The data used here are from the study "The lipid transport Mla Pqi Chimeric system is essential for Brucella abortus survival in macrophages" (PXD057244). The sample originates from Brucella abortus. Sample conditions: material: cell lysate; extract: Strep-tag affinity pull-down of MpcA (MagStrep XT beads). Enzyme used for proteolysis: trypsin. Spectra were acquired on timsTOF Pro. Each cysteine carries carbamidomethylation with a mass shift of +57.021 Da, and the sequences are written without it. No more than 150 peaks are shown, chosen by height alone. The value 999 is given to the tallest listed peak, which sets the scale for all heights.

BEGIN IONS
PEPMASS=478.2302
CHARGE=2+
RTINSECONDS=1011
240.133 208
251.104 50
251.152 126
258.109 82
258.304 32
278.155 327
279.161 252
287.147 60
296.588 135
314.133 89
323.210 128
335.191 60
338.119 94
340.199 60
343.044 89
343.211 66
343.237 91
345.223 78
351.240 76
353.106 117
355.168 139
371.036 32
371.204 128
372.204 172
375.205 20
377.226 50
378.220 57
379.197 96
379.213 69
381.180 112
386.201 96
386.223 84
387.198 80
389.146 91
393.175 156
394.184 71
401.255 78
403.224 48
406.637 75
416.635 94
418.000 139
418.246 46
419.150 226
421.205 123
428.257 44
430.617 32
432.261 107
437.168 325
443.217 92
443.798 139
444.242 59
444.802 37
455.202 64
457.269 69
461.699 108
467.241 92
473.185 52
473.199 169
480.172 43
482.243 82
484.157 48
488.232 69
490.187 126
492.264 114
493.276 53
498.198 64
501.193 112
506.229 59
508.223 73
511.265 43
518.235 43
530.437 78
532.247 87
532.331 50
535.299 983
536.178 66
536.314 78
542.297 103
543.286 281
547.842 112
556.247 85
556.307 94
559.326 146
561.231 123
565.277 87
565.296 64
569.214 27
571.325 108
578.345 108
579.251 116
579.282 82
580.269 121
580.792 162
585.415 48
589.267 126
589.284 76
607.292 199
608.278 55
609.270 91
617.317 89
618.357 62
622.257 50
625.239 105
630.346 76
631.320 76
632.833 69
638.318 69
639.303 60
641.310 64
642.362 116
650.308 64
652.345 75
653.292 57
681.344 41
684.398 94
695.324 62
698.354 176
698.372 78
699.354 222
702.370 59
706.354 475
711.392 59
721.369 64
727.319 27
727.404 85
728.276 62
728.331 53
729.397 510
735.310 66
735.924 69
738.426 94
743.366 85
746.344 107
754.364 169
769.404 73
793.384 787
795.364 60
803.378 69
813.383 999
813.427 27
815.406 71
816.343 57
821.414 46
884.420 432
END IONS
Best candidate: AADYGTVMK
Conf.: near certain
Modifications: none
Formula: C41H66N10O14S
Precursor mass error: -2.3 ppm
Share of listed intensity explained: 22%
Bond coverage: 6 of 8
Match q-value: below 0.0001
Protein match: TonB system transport protein, ExbD/TolR family (BruAb1_1684, Q57BI1)
Position in protein: 119-127
Organism: Brucella abortus
What each peak is: 258.109 = b3+, 278.155 = y2+, 377.226 = y3+, 437.168 = DYGT internal, 535.299 = y5+, 561.231 = b6-H2O+, 579.251 = b6+, 698.354 = y6+, 795.364 = y7-H2O+, 813.383 = y7+, 884.420 = y8+